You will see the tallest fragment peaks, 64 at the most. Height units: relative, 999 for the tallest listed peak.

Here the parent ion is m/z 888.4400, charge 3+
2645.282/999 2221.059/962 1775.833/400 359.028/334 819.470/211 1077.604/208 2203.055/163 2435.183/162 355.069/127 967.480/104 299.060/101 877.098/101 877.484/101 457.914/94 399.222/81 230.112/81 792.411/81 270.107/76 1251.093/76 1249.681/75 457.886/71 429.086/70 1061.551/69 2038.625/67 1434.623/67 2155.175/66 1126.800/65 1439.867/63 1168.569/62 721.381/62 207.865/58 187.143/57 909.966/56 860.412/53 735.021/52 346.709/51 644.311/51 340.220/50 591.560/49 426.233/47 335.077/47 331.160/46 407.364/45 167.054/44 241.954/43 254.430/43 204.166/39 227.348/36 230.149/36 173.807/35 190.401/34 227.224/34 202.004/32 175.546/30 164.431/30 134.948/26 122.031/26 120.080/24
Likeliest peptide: QTTIGTEDSFFEMVSIRPGGVYTK
Confidence: probable
Mods: none | Elemental formula: C118H183N29O39S | Matched intensity: 11% | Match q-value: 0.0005 | Precursor neutral mass: 2662.298 Da | Order taken from the database: Q1-T2, I4-F10, F11-V14, S15-I16, P18-K24
Peaks accounted for:
2645.282/999[?] 2221.059/962[?] 1775.833/400[?] 359.028/334[?] 819.470/211[?] 1077.604/208[y(10)+] 2203.055/163[?] 2435.183/162[?] 355.069/127[?] 967.480/104[?] 299.060/101[?] 877.098/101[?] 877.484/101[y(8)+] 457.914/94[?] 399.222/81[?] 230.112/81[b(2)+] 792.411/81[y(14)++] 270.107/76[?] 1251.093/76[?] 1249.681/75[?] 457.886/71[?] 429.086/70[?] 1061.551/69[?] 2038.625/67[?] 1434.623/67[?] 2155.175/66[?] 1126.800/65[?] 1439.867/63[?] 1168.569/62[?] 721.381/62[y(7)+] 207.865/58[?] 187.143/57[?] 909.966/56[?] 860.412/53[?] 735.021/52[?] 346.709/51[?] 644.311/51[?] 340.220/50[?] 591.560/49[?] 426.233/47[b(4)-H2O+] 335.077/47[?] 331.160/46[b(3)+] 407.364/45[?] 167.054/44[?] 241.954/43[?] 254.430/43[?] 204.166/39[?] 227.348/36[?] 230.149/36[y(2)-H2O+] 173.807/35[?] 190.401/34[?] 227.224/34[?] 202.004/32[?] 175.546/30[?] 164.431/30[?] 134.948/26[?] 122.031/26[?] 120.080/24[imm. F]

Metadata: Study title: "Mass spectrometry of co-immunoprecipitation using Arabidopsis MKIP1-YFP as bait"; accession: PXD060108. The sample material stems from Arabidopsis thaliana. The sample: strain: Col-0; extract: anti-YFP co-immunoprecipitate. Proteolysis was carried out with trypsin. MS used: Q Exactive. Note that fragments of known charge are reported as if singly charged.